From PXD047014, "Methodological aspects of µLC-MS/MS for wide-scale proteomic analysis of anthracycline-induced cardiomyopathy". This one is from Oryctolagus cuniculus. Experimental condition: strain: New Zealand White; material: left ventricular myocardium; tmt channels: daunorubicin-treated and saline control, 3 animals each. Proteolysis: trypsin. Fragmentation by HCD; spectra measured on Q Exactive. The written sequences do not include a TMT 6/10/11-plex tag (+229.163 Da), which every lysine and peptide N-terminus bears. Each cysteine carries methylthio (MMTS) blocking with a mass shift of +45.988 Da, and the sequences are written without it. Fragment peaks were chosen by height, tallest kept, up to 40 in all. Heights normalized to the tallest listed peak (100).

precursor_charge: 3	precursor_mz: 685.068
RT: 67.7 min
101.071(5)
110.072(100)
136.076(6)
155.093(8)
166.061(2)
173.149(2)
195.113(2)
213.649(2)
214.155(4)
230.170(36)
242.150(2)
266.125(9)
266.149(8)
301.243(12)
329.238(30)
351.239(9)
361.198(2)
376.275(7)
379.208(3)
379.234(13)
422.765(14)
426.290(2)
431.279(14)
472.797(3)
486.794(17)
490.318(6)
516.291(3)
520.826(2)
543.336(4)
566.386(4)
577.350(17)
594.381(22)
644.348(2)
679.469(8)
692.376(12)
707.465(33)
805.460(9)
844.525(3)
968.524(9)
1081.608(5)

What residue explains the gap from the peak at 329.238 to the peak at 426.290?
It works out to 97.052, which fits proline (P) (residue mass 97.053).

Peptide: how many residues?
14 residues.

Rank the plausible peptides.
VPPAIHQLYLDSNK [very high]

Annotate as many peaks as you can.
101.071 imm(Q), 110.072 imm(H), 136.076 imm(Y), 195.113 internal PP, 214.155 internal QL-28, 230.170 cleaved tag, 242.150 internal QL, 266.125 internal HQ, 266.149 internal PPA, 301.243 a1, 329.238 b1, 376.275 y1, 379.208 internal IHQ, 379.234 internal PPAI, 422.765 b6(2+), 426.290 b2, 486.794 b7(2+), 490.318 y2, 516.291 internal PPAIH, 543.336 b8(2+), 566.386 a4, 577.350 y3, 594.381 b4, 644.348 internal PPAIHQ, 679.469 a5, 692.376 y4, 707.465 b5, 805.460 y5, 844.525 b6, 968.524 y6, 1081.608 y7

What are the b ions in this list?
b1, b2, b4, b5, b6, b7 and b8.

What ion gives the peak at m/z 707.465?
m/z 707.465, ion b5, the first 5 residues (VPPAI), charge 1+.

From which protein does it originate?
Proline and arginine rich end leucine rich repeat protein (PRELP, G1SXR1), residues 238 to 251.